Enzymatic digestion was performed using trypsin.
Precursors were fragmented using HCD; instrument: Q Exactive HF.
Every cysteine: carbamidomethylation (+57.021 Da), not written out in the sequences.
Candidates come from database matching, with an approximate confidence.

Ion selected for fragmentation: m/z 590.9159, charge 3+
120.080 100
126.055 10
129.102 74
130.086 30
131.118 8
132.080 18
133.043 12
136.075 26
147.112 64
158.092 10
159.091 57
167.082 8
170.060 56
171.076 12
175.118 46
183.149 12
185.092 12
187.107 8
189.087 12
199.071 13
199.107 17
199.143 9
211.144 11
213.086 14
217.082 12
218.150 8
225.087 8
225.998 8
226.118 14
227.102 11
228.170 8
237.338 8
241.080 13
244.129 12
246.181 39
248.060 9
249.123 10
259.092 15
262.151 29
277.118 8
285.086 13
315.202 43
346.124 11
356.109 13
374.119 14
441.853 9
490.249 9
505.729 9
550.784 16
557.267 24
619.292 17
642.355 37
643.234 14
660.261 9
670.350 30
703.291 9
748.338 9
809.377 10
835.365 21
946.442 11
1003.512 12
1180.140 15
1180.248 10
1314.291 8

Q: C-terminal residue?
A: Lysine, symbol K.

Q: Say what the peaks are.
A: {"y1 +K": 147.112, "y2 +V": 246.181, "y4 +ED": 490.249, "y5 +E": 619.292, "y6 +E": 748.338, "y7 +S": 835.365, "b5": 660.261, "y1-18": 129.102, "y1-17": 130.086, "y2-18": 228.170, "b5-17": 643.234, "internal ESE": 346.124, "internal EED-18": 356.109, "internal EED": 374.119, "immonium F": 120.080, "immonium W": 159.091}

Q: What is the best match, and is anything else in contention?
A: WDKDDFESEEEDVK 0.99

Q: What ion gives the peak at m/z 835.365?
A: The annotation at m/z 835.365 is y7, which stands for the last 7 residues (SEEEDVK), charge 1+.

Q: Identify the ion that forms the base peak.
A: The ion observed at m/z 120.080 is immonium F. It represents the immonium ion of phenylalanine.